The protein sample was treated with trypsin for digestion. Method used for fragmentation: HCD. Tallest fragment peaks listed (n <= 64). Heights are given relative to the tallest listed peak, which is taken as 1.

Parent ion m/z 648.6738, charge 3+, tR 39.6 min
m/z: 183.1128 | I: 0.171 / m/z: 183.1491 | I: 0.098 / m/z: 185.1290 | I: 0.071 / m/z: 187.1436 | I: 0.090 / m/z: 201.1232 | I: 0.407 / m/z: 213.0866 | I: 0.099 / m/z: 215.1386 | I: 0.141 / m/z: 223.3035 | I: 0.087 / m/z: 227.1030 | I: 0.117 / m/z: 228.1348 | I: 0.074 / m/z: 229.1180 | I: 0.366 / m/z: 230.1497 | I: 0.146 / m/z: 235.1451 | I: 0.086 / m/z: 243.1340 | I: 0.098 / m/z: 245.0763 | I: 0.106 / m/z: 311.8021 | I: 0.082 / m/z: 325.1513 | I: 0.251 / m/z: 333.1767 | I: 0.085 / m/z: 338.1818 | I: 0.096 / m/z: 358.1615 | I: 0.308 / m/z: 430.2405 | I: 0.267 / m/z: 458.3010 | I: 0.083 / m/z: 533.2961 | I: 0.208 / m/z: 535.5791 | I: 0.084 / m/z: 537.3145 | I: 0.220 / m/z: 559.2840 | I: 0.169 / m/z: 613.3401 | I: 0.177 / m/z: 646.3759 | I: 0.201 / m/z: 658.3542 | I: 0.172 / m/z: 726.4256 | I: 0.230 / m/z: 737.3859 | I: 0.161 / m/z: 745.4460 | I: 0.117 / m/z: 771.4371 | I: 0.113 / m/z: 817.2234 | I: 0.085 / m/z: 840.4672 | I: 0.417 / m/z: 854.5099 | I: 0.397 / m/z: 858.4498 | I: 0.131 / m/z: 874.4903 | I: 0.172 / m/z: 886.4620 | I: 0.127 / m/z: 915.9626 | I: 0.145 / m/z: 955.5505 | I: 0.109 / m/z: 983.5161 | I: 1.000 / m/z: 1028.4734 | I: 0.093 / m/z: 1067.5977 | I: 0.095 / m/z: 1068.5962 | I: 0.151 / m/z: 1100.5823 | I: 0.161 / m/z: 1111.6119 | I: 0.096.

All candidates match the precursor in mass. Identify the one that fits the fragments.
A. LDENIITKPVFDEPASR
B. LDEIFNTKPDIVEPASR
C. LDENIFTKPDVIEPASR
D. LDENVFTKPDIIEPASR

Answer B: LDEIFNTKPDIVEPASR. b and y ions matched to peaks: 6 for A, 12 for B, 10 for C and 6 for D.

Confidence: firm, 99%
Identified fragments:
- y4, 430.2405
- y5, 559.2840
- y6, 658.3542
- y7, 771.4371
- y8, 886.4620
- y9, 983.5161
- y10, 1111.6119
- y13++, 737.3859
- y15++, 858.4498
- y16++, 915.9626
- b2, 229.1180
- b3, 358.1615
- a2, 201.1232
- internal PD, 213.0866
- internal EI-CO, 215.1386
- internal EP, 227.1030
- internal TK, 230.1497
- internal EI, 243.1340
- internal DE, 245.0763